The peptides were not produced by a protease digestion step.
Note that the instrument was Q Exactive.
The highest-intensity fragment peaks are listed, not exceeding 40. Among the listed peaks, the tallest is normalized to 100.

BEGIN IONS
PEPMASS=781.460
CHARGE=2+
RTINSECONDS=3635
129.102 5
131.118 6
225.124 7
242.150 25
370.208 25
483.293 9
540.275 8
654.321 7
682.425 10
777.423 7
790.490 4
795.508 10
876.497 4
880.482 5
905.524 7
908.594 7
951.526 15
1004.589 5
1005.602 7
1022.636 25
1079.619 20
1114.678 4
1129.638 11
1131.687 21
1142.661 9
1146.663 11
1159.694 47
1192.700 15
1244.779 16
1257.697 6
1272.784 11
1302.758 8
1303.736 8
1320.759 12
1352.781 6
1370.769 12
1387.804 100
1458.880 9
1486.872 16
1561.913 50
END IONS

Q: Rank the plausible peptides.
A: LQQLKALLNHLDVG, probability 99%

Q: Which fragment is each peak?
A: 225.124 b2-NH3+; 242.150 b2+; 370.208 b3+; 483.293 b4+; 540.275 y5+; 654.321 y6+; 682.425 b6+; 795.508 b7+; 880.482 y8+; 908.594 b8+; 951.526 y9+; 1005.602 b9-NH3+; 1022.636 b9+; 1079.619 y10+; 1142.661 b10-NH3+; 1159.694 b10+; 1192.700 y11+; 1244.779 a11+; 1272.784 b11+; 1302.758 y12-H2O+; 1303.736 y12-NH3+; 1320.759 y12+; 1370.769 b12-NH3+; 1387.804 b12+; 1458.880 a13+; 1486.872 b13+; 1561.913 parent+

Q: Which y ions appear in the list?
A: y5, y6, y8, y9, y10, y11 and y12.

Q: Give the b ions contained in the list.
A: b2, b3, b4, b6, b7, b8, b9, b10, b11, b12 and b13.

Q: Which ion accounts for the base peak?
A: The ion b12+ accounts for m/z 1387.804: the first 12 residues (LQQLKALLNHLD), charge 1+.

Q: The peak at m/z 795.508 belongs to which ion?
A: The ion b7+ gives the peak at m/z 795.508; it corresponds to the first 7 residues (LQQLKAL), charge 1+.